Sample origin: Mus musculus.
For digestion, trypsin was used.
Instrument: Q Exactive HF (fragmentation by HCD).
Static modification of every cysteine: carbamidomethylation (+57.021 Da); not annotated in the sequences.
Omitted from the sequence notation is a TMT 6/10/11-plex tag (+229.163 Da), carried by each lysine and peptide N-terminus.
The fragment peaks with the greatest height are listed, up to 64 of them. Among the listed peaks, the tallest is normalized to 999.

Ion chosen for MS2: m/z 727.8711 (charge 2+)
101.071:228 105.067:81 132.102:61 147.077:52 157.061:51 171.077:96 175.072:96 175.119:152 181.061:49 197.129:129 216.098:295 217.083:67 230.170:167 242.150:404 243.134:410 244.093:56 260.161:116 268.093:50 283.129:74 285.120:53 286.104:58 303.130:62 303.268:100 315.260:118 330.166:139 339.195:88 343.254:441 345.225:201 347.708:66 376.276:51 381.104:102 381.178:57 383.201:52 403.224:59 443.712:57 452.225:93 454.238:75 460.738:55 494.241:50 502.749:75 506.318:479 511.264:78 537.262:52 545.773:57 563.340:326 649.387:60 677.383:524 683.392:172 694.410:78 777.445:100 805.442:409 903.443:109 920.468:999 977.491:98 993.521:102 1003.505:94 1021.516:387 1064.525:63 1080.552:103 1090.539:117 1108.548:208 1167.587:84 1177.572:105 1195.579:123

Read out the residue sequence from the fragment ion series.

The precursor, m/z 727.8711 with charge state 2+, has neutral mass 1453.728 Da.

In the b series, reading runs from the N-terminus and begins at a proton (1.007):
b1 343.254: +342.247 = L/I with the terminal +229.16
b2 506.318: +163.064 = Y
b3 563.340: +57.022 = G
b4 677.383: +114.043 = N
b5 805.442: +128.059 = Q
b6 920.468: +115.026 = D
b7 1021.516: +101.048 = T
b8 1108.548: +87.032 = S
b9 1195.579: +87.031 = S
Going from the last b ion to the whole peptide (MH+ minus water): 241.15 = a gap that may be L/I + Q (this step gives no order)

Combined: LYGNQDTSS[241.15 Da]. These steps give only the mass of each gap. Mass does not tell L from I, so L stands for either.

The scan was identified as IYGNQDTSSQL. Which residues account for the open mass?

QL accounts for the 241.15 gap (calc. 241.143).
The peptide's calculated mass is 1453.725 Da.

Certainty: confident, 99%
Assignments: 101.071 imm. Q, 132.102 y1, 147.077 internal-SS-CO, 157.061 internal-SS-H2O, 175.072 internal-SS, 216.098 internal-SQ, 217.083 internal-DT, 230.170 intact tag, 242.150 y2-H2O, 243.134 y2-NH3, 244.093 internal-QD, 260.161 y2, 285.120 internal-SSQ-H2O, 303.130 internal-SSQ, 315.260 a1, 330.166 y3-NH3, 343.254 b1, 506.318 b2, 563.340 b3, 649.387 a4, 677.383 b4, 777.445 a5, 805.442 b5, 903.443 b6-NH3, 920.468 b6, 993.521 a7, 1003.505 b7-H2O, 1021.516 b7, 1080.552 a8, 1090.539 b8-H2O, 1108.548 b8, 1167.587 a9, 1177.572 b9-H2O, 1195.579 b9